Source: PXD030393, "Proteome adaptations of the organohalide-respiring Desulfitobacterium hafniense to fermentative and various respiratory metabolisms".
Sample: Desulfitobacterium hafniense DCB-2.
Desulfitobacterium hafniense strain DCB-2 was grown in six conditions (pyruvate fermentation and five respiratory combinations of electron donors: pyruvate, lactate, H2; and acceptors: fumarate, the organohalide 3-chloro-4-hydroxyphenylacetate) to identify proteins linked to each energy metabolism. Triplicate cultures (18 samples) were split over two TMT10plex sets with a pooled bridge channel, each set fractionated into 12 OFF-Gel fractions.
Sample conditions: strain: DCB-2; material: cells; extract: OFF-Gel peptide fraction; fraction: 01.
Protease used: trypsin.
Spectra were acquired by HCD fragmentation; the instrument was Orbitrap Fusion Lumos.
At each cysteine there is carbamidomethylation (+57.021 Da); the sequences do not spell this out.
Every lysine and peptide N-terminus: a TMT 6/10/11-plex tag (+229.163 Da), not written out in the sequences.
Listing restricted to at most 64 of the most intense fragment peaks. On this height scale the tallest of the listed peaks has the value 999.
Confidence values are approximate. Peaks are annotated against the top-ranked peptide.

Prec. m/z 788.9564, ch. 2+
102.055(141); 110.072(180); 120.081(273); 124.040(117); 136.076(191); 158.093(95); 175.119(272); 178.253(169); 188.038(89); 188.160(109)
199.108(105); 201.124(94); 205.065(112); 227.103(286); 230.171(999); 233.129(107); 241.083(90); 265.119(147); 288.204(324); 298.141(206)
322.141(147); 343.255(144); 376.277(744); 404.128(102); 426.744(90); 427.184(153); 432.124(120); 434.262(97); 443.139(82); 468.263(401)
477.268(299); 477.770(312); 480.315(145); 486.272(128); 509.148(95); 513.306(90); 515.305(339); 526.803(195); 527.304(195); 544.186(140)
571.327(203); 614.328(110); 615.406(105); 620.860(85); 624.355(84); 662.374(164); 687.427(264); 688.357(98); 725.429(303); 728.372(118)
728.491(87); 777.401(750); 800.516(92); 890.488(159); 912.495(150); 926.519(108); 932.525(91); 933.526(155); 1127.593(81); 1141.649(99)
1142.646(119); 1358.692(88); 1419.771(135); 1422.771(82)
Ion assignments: 376.277 y1 +K, 687.427 y4 +PVD, 800.516 y5 +I, 434.262 b2 +GF, 662.374 b4 +LD, 777.401 b5 +D, 890.488 b6 +I, 120.081 F immonium, 230.171 tag ion
Assignment: GFLDDIPVDK (confidence 98%)
Modifications: only the fixed ones | Molecular formula: C67[13C]8H119N13[15N]2O21 | Calculated monoisotopic mass: 1575.8914 Da | Explained intensity: 30% | Backbone bonds with an ion: 5 of 9 | Protein: ATP synthase subunit alpha (atpA, B8FZ36) | Protein's organism: Desulfitobacterium hafniense | Neutral mass: 1575.898 Da | Order taken from the database: G1-F2, L3-D4, P7-D9